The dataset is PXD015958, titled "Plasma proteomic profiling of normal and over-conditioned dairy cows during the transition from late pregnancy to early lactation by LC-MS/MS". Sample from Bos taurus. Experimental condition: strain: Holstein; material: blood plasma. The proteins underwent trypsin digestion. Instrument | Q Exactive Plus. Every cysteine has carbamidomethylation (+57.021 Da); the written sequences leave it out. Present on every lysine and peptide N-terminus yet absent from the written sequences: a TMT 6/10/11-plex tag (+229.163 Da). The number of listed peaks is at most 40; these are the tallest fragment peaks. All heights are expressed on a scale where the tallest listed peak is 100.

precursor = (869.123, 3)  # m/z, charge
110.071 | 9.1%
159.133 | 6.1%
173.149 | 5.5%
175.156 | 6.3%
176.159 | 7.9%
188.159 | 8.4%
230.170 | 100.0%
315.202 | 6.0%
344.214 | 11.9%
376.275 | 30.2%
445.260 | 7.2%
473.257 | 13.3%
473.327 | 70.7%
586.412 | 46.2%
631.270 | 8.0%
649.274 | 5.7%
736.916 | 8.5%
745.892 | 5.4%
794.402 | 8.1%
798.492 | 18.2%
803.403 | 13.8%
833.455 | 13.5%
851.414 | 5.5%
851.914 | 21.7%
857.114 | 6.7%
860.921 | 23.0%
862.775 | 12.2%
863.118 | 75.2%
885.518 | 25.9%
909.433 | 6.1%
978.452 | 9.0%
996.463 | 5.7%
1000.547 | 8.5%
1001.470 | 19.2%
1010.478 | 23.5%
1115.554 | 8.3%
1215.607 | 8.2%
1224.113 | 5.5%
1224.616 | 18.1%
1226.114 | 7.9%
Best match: unknown